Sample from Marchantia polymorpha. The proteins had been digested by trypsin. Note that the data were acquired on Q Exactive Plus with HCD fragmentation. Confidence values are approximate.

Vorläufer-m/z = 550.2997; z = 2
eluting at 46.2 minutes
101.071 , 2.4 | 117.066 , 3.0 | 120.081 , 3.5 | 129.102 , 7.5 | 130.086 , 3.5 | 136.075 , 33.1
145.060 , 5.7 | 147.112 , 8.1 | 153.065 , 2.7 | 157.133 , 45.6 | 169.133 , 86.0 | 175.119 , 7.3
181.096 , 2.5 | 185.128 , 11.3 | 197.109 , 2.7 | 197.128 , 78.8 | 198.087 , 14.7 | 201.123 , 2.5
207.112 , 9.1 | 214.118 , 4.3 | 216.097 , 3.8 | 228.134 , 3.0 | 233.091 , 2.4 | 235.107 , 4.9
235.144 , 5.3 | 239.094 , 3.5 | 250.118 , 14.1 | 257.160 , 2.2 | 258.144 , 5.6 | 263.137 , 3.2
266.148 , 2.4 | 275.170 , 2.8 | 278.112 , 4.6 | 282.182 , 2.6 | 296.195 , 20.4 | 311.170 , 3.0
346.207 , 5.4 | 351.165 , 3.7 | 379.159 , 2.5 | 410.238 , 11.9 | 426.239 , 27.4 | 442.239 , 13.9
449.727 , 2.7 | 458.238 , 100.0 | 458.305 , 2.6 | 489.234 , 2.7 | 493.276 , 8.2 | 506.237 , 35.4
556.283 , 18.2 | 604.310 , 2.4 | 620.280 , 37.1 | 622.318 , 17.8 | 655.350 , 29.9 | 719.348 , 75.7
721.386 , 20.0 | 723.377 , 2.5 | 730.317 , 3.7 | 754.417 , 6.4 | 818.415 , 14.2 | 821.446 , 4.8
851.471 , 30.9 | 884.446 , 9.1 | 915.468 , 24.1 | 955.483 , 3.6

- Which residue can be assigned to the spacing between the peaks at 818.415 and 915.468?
  For a gap of 97.053, the match is proline (P), with residue mass 97.053.

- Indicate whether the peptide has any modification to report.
  Yes. Reportable: oxidation on M9.

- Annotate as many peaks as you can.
  a2 at 157.133 | y1 at 175.119 | b2 at 185.128 | b3 at 282.182 | int PVV at 296.195 | int VNP at 311.170 | int PVVN at 410.238 | y8-CH4SO++ at 426.239 | y4-CH4SO at 442.239 | y8-NH3++ at 449.727 | y8++ at 458.238 | y4 at 506.237 | y5-CH4SO at 556.283 | y5 at 620.280 | y6-CH4SO at 655.350 | y6 at 719.348 | y7-CH4SO at 754.417 | y7 at 818.415 | y8-CH4SO at 851.471 | y8 at 915.468

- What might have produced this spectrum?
  AIPVVNPSM[+15.9949]R (prob. 99%)

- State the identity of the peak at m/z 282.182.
  The peak at m/z 282.182 belongs to b3, i.e. the first 3 residues (AIP), charge 1+.

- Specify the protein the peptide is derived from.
  PPIase cyclophilin-type domain-containing protein (AXG93_2884s1190, A0A176WNB5), residues 148 to 157.

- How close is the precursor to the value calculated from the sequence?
  m/z (calc) = 550.3001; error = -0.7 ppm.